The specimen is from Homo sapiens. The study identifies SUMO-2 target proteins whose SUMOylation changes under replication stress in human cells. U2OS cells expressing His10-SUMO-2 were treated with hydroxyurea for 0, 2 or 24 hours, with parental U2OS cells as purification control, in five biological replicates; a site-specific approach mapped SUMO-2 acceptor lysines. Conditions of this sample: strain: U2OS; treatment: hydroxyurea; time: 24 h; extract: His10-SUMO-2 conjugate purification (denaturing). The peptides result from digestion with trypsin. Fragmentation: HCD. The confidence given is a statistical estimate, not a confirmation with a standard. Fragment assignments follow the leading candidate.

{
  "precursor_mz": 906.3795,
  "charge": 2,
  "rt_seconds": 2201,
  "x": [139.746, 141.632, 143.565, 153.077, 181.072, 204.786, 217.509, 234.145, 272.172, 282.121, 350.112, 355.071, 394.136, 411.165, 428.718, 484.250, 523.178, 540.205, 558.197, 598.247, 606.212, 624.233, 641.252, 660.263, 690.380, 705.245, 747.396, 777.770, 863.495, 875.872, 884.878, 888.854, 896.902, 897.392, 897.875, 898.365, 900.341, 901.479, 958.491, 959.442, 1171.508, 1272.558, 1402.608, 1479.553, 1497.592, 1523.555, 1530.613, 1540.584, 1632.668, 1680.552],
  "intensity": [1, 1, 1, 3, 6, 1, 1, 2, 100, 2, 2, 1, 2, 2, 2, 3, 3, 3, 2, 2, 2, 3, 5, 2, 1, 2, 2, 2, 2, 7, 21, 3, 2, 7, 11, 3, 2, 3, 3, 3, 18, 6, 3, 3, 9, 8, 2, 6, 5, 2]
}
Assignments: y2 at 272.172 | y4 at 484.250 | y8 at 959.442 | y10 at 1171.508 | y11 at 1272.558 | b1 at 181.072 | b2 at 282.121 | b3 at 411.165 | b4 at 540.205 | b5 at 641.252 | b13 at 1540.584 | b10-18^2 at 606.212 | a1 at 153.077 | p-17^2 at 897.875
Best hit: (carb)-HTEETPDC(cam)ESVPDPR (prob. 0.99)
Modified residues: carbamylation on the N-terminus and carbamidomethylation on C8 | Share of listed intensity explained: 59% | Backbone bonds with an ion: 8 of 14 | Taxon: Homo sapiens | Neutral mass: 1810.744 Da